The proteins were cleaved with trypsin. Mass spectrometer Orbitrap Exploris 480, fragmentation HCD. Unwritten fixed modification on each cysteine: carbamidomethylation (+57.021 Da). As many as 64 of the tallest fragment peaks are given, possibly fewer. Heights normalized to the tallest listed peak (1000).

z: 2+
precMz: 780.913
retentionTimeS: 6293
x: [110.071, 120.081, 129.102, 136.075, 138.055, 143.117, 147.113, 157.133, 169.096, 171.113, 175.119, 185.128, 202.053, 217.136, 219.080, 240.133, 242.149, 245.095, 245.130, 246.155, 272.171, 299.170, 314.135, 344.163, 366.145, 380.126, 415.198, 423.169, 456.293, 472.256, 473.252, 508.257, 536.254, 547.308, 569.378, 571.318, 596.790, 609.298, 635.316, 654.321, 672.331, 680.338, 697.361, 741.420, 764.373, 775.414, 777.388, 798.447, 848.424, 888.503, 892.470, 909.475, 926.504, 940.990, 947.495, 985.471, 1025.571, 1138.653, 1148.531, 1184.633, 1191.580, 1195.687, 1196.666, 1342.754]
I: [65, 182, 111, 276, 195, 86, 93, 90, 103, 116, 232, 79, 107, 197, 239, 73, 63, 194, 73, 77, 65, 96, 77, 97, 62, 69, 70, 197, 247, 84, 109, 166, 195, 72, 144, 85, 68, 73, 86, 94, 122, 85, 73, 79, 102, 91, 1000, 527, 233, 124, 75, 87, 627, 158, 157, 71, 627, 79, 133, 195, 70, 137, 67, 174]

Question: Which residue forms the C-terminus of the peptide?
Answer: That is arginine (R).

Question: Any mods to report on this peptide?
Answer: Yes: oxidation on M2.

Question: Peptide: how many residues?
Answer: 15 residues in total.

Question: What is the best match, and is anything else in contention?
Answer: AM(+15.99)FGIVQGGDIPALR (almost certain)

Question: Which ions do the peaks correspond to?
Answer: 120.08: imm F; 175.12: y1+; 219.08: b2+; 366.15: b3+; 423.17: b4+; 456.29: y4+; 472.26: b5-CH4SO+; 508.26: a5+; 536.25: b5+; 569.38: y5+; 635.32: b6+; 741.42: y7+; 798.45: y8+; 909.48: y9-NH3+; 926.50: y9+; 1025.57: y10+; 1138.65: y11+; 1195.69: y12+; 1342.75: y13+
Probable co-eluting peptide: EKWDLPTDYPM(+15.99)VAPAYAEAR [z=3] - 246.16: y2+; 609.30: y5+; 672.33: b5+; 680.34: y6+; 777.39: y7+; 848.42: y8+; 947.50: y9+; 1148.53: b9+; 1191.58: y11+